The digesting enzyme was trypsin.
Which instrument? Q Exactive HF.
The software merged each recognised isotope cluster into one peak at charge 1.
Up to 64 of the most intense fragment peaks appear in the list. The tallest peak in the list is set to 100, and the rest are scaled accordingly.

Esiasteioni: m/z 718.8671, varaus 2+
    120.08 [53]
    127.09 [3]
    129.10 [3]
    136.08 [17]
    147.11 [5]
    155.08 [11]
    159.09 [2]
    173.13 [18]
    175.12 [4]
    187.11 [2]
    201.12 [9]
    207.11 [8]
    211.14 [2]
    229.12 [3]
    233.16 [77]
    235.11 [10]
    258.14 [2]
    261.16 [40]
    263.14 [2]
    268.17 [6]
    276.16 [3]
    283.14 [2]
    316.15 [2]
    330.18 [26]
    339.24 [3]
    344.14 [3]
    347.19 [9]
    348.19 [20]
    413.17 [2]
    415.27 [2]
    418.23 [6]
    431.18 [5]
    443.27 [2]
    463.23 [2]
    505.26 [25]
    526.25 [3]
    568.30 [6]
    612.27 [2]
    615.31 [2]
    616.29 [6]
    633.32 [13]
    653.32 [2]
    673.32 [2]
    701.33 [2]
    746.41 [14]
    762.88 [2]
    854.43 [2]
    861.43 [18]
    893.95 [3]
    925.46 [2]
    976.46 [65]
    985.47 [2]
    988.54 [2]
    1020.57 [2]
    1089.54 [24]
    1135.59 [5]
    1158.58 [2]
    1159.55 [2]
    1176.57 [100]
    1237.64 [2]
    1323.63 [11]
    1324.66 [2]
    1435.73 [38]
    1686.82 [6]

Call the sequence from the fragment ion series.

The 2+ precursor ion, m/z 718.8671, has neutral mass 1435.720 Da.

With water plus a proton (19.018) as the starting point, the y ladder from the C-terminus reads:
y1 147.11: +128.09 = K
y2 276.16: +129.05 = E
y3 347.19: +71.03 = A
y4 418.23: +71.04 = A
y5 505.26: +87.03 = S
y6 633.32: +128.06 = Q
y7 746.41: +113.09 = L/I
y8 861.43: +115.02 = D
y9 976.46: +115.03 = D
y10 1089.54: +113.08 = L/I
y11 1176.57: +87.03 = S
Gap between the last y ion and the whole peptide (MH+): 260.16 = a gap consistent with F + L/I

b series, read from the N-terminus, beginning at a proton (1.007):
b2 261.16: +260.15 = a gap consistent with F + L/I
b3 348.19: +87.03 = S

The steps fix [260.15 Da]SLDDLQSAAEK, where a mass stands for residues that they leave open. Each L may be isoleucine.

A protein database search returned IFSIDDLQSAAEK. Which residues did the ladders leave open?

Gap 260.15 -> IF (260.152)
Total: 1435.719 Da calculated, 1435.720 Da from the precursor.

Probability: 99%
Interpreted peaks:
imm. F: 120.08
y_1-H2O: 129.10
y_1: 147.11
internal SI-CO: 173.13
internal SI: 201.12
internal FS-CO: 207.11
internal ID: 229.12
a_2: 233.16
internal FS: 235.11
y_2-H2O: 258.14
b_2: 261.16
y_2: 276.16
internal SID: 316.15
b_3-H2O: 330.18
internal IDD: 344.14
y_3: 347.19
b_3: 348.19
y_4: 418.23
internal SIDD: 431.18
b_4-H2O: 443.27
y_5: 505.26
y_6-H2O: 615.31
y_6-NH3: 616.29
y_6: 633.32
y_12-H2O 2+: 653.32
b_6-H2O: 673.32
y_7: 746.41
y_8: 861.43
y_9: 976.46
y_10: 1089.54
y_11-NH3: 1159.55
y_11: 1176.57